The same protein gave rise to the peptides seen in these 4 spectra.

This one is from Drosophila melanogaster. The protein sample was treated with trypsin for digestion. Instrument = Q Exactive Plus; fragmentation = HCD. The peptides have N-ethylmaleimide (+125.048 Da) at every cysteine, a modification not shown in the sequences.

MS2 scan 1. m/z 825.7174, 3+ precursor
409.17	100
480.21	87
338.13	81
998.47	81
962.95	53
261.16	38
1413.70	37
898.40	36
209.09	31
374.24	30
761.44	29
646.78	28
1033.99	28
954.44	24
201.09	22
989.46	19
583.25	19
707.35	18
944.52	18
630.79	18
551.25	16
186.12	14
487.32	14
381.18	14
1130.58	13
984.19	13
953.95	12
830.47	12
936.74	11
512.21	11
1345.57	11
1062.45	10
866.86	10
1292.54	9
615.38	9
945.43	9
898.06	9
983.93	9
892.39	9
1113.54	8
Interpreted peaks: {"y(2) +NK": 261.16, "y(3) +I": 374.24, "y(4) +I": 487.32, "y(5) +Q": 615.38, "y(7) +SQ": 830.47, "y(8) +N": 944.52, "y(10) +GE": 1130.58, "y(13) +PGE": 1413.70, "y(13) 2+": 707.35, "y(18) 2+": 962.95, "y(19) 2+ +A": 998.47, "y(20) 2+ +A": 1033.99, "b(2) +[Gln->pyro-Glu]-QP": 209.09, "b(3) +E": 338.13, "b(4) +A": 409.17, "b(5) +A": 480.21, "b(6) +A": 551.25, "b(11)": 1062.45, "b(14) +PGE": 1345.57, "b(18) 2+": 866.86, "y(18)-H2O 2+": 953.95, "y(18)-NH3 2+": 954.44, "y(19)-H2O 2+": 989.46, "a(4)": 381.18, "int(EA)": 201.09}
Proposed sequence: [Gln->pyro-Glu]-QPEAAAGSEHTPGEGENSQQIINK
Match probability: 99%

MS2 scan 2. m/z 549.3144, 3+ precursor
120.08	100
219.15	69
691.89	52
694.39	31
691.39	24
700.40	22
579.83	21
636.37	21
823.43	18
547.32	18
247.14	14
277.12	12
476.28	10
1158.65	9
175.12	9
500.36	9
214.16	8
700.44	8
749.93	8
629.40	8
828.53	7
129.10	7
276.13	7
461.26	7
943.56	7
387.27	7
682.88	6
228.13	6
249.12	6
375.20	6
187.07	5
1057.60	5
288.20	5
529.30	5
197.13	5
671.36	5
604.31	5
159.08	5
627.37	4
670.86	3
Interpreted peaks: {"y(1) +R": 175.12, "y(2) +I": 288.20, "y(3) +V": 387.27, "y(4) +L": 500.36, "y(5) +E": 629.40, "y(7) +KA": 828.53, "y(8) +D": 943.56, "y(9) +N": 1057.60, "y(9) 2+": 529.30, "y(10) +T": 1158.65, "y(10) 2+": 579.83, "y(11) 2+ +L": 636.37, "y(12) 2+ +Q": 700.40, "y(13) 2+ +V": 749.93, "b(2) +FV": 247.14, "b(3) +Q": 375.20, "y(11)-H2O 2+": 627.37, "y(12)-H2O 2+": 691.39, "y(12)-NH3 2+": 691.89, "b(12)-H2O 2+": 670.86, "b(12)-NH3 2+": 671.36, "a(2)": 219.15, "int(VQ)": 228.13, "F immonium": 120.08}
Proposed sequence: FVQLTNDKAELVIR
Match probability: 99%
Likely co-fragmented peptide: GAFEFASTIR (2+), giving b(3) 276.13, y(4) 476.28, y(5) 547.32, y(6) 694.39, y(7) 823.43

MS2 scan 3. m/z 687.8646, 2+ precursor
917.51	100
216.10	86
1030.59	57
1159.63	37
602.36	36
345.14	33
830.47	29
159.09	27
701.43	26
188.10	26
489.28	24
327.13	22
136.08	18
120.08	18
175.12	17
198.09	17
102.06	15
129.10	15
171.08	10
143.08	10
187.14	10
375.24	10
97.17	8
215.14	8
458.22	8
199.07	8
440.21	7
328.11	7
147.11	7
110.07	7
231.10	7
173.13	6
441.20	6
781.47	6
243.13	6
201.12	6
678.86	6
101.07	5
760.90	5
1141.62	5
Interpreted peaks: {"y(1) +R": 175.12, "y(3) +SL": 375.24, "y(4) +N": 489.28, "y(5) +L": 602.36, "y(6) +V": 701.43, "y(7) +E": 830.47, "y(8) +S": 917.51, "y(9) +L": 1030.59, "y(10) +E": 1159.63, "b(2) +NT": 216.10, "b(3) +E": 345.14, "b(4) +L": 458.22, "y(10)-H2O": 1141.62, "b(2)-H2O": 198.09, "b(2)-NH3": 199.07, "b(3)-H2O": 327.13, "b(3)-NH3": 328.11, "b(4)-H2O": 440.21, "b(4)-NH3": 441.20, "a(2)": 188.10, "p-H2O 2+": 678.86, "int(LS-CO)": 173.13, "int(LS)": 201.12, "int(EL-CO)": 215.14, "int(TE)": 231.10, "int(EL)": 243.13, "E immonium": 102.06}
Proposed sequence: NTELSEVLNSLR
Match probability: 99%

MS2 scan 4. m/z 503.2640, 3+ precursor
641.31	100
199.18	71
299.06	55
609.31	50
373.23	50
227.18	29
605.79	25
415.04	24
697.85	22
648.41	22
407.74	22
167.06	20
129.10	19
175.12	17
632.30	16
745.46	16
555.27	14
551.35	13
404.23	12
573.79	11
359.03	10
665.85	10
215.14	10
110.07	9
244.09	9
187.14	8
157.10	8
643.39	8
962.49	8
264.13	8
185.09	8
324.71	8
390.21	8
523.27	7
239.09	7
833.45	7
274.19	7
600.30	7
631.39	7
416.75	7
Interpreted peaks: {"y(1) +R": 175.12, "y(4) +AAS": 404.23, "y(6) +KV": 631.39, "y(8) +SD": 833.45, "y(9) +E": 962.49, "y(10) 2+ +M[Oxidation]": 555.27, "y(11) 2+ +T": 605.79, "y(12) 2+ +A": 641.31, "y(13) 2+ +L": 697.85, "b(2) +LL": 227.18, "y(10)-CH4SO 2+": 523.27, "y(11)-CH4SO 2+": 573.79, "y(12)-CH4SO 2+": 609.31, "y(12)-H2O 2+": 632.30, "y(13)-CH4SO 2+": 665.85, "a(2)": 199.18}
Proposed sequence: LLATM[Oxidation]ESDKVAASR
Match probability: 99%

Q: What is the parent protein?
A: RE72291p (GM130, Q8IGK8).

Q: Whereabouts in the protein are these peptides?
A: NTELSEVLNSLR (342-353), LLATMESDKVAASR (458-471), FVQLTNDKAELVIR (490-503), QPEAAAGSEHTPGEGENSQQIINK (783-806).

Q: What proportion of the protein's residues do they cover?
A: 8% of the sequence (64 out of 840 residues).